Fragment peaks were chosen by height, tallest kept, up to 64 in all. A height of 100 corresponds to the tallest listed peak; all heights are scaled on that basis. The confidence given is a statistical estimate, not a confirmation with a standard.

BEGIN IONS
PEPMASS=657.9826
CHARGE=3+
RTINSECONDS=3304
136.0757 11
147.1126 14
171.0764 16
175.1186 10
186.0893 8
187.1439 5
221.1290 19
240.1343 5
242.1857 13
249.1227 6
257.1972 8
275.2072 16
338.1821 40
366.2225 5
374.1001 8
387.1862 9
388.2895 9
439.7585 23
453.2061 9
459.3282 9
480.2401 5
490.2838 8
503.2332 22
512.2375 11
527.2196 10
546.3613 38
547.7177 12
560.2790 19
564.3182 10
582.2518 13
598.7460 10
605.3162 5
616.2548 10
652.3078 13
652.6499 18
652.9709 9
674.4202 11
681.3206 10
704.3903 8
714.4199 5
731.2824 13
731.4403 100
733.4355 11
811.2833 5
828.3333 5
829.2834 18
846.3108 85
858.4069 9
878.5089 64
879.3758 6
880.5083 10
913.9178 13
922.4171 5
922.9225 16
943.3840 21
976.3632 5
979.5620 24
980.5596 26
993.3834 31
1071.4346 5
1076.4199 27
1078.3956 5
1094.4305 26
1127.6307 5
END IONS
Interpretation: KEENDDDFTFGQSALKK (confidence 0.99)
Elemental formula: C85H130N22O32 | Calculated monoisotopic mass: 1970.9222 Da | Mass error: +1.9 ppm | Bond coverage: 14 of 16 | Protein match: S1 RNA-binding domain-containing protein 1 (SRBD1, Q8N5C6) | Protein positions: 167-183 | Precursor neutral mass: 1970.926 Da
Assignments:
ion	m/z
y7	731.4403
b7	846.3108
y8	878.5089
y5	546.3613
b8	993.3834
b9-H2O	1076.4199
y9 isotope	980.5596
b9	1094.4305
y9	979.5620
y8++	439.7585
internal-FT-CO	221.1290
b7-NH3	829.2834
y2	275.2072
y1	147.1126
precursor-NH3+++	652.3078
b6	731.2824
internal-LK	242.1857
b9++	547.7177
y6	674.4202
b5	616.2548
y4	459.3282
b3	387.1862
y3	388.2895
y9++	490.2838
y2-H2O	257.1972
internal-FT	249.1227
y16++	922.4171
b2-H2O	240.1343
b8-NH3	976.3632
y7++	366.2225
y7-NH3	714.4199

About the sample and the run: The analysed material came from Homo sapiens. The sample: strain: COLO320. The protease used was trypsin. Fragmented using HCD.